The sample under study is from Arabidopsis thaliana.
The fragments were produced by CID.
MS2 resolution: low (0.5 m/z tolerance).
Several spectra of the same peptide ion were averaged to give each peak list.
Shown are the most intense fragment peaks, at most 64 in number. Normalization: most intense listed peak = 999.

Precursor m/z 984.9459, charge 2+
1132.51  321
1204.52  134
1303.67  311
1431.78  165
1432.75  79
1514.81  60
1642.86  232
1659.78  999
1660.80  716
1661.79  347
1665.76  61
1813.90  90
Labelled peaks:
- b7, 1132.51
- b12, 1659.78
- b14, 1813.90
- b11-NH3, 1514.81
- b12-NH3, 1642.86
- b12 iso1, 1660.80
Peptide call: (+304.21)-C(+57.02)C(+57.02)SYAGEAVQTQPGH
Assignment confidence: 0.60
Close rivals: anything else [0.40]